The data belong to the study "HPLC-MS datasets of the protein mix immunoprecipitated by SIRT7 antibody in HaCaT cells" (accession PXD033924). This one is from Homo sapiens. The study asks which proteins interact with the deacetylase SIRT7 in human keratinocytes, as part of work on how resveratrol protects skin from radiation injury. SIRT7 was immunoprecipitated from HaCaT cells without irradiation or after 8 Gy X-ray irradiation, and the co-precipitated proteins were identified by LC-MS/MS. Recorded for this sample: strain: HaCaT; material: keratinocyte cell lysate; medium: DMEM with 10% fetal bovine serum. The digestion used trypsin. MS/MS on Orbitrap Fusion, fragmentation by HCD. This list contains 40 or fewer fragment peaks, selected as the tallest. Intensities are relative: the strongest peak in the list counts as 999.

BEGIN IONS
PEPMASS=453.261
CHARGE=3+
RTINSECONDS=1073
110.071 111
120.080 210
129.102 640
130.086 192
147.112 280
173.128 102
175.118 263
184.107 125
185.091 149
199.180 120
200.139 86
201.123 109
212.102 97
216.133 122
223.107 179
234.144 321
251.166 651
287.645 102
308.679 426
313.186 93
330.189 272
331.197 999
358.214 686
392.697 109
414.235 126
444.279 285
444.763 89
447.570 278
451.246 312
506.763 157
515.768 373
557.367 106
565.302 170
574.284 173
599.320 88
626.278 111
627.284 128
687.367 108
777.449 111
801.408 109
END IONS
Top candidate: SKKDDINLLPSK
Estimated probability: 99%
PTMs: none
Elemental formula: C59H104N16O20
Calculated monoisotopic mass: 1356.7613 Da
Intensity explained: 40%
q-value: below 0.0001
Protein match: Targeting protein for Xklp2 (TPX2, Q9ULW0)
Protein positions: 346-357
Peak assignments: 129.102 y1-18 | 130.086 y1-17 | 147.112 y1 | 216.133 b2 | 234.144 y2 | 287.645 b5(2+) | 313.186 y3-18 | 331.197 y3 | 392.697 b7-17(2+) | 444.279 y4 | 557.367 y5 | 574.284 b5 | 687.367 b6 | 801.408 b7